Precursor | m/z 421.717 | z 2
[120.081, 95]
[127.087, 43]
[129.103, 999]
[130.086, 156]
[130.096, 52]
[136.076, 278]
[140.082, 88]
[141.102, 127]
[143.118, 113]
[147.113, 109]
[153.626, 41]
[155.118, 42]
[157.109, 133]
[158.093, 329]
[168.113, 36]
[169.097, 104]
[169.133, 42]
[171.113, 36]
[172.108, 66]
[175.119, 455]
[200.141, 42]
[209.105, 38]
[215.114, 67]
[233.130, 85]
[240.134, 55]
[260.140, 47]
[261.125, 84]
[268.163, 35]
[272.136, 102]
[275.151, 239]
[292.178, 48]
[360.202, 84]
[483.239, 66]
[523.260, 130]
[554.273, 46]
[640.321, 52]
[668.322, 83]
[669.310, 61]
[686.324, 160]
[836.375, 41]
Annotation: 136.076 imm(Y) | 157.109 y1-H2O | 158.093 y1-NH3 | 175.119 y1 | 215.114 y2-NH3 | 272.136 y3-NH3 | 292.178 a2 | 360.202 y4 | 483.239 b3 | 523.260 y5 | 554.273 b4 | 640.321 a6 | 668.322 b6 | 669.310 y6-NH3 | 686.324 y6
Likeliest peptide: RYYAGGR
Match confidence: 99%
Competing matches: none found
PTMs: none | Theoretical neutral mass: 841.4195 Da | Intensity explained: 43% | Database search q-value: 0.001 | Precursor neutral mass: 841.419 Da | Order not shown by the fragments: none

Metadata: Proteins were subjected to digestion with trypsin. Data were collected with HCD fragmentation on Q Exactive.